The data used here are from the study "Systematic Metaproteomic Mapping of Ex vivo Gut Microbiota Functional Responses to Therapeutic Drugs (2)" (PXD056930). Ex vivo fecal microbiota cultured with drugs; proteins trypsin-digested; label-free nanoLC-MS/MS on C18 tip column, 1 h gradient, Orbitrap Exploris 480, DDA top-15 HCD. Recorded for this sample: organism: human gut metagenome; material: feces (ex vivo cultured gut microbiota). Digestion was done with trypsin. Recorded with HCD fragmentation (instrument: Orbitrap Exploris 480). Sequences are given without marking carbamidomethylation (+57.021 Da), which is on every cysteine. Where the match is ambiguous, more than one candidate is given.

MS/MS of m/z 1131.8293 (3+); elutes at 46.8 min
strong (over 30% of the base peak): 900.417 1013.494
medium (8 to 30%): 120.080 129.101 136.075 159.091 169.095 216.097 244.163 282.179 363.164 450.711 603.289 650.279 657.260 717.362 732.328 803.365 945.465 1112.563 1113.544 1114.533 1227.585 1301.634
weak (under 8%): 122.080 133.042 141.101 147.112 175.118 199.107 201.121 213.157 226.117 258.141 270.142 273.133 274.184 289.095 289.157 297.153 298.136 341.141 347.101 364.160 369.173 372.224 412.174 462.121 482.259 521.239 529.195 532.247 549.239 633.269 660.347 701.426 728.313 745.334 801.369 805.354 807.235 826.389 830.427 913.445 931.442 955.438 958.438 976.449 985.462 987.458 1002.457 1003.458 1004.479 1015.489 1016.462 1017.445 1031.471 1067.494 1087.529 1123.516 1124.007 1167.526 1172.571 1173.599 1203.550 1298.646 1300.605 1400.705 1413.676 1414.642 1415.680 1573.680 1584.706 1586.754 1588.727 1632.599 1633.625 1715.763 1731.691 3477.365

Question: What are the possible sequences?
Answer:
- TNFWTPALAEASGEGCQCDADVLPAEACQPK | confident, 99%

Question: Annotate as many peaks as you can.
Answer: y1 = 147.112; y2 = 244.163; y3 = 372.224; y4 = 532.247; y5 = 603.289; y6 = 732.328; y7 = 803.365; y8 = 900.417; y8(2+) = 450.711; y9 = 1013.494; y10 = 1112.563; y11 = 1227.585; y12 = 1298.646; y13 = 1413.676; y14 = 1573.680; b2 = 216.097; b3 = 363.164; b4 = 549.239; b5 = 650.279; b8 = 931.442; y1-H2O = 129.101; b5-NH3 = 633.269; b8-H2O = 913.445; b9-NH3 = 985.462; b10-H2O = 1113.544; b10-NH3 = 1114.533; PA-CO internal = 141.101; PA internal = 169.095; TP internal = 199.107; VL internal = 213.157; QP internal = 226.117; TPA internal = 270.142; PAL internal = 282.179; CQ internal = 289.095; PAE internal = 298.136; EGC internal = 347.101; PAEA internal = 369.173; PALAE internal = 482.259; PAEACQ internal = 657.260; Imm-F = 120.080; Imm-C(cam) = 133.042; Imm-W = 159.091

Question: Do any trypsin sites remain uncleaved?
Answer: None.

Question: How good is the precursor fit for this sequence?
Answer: Calculation gives m/z 1131.8322, hence an error of -2.6 ppm.

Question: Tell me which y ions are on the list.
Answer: y1, y2, y3, y4, y5, y6, y7, y8, y9, y10, y11, y12, y13 and y14.

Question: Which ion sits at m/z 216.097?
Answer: Peak at m/z 216.097, assigned b2: the first 2 residues (TN), charge 1+.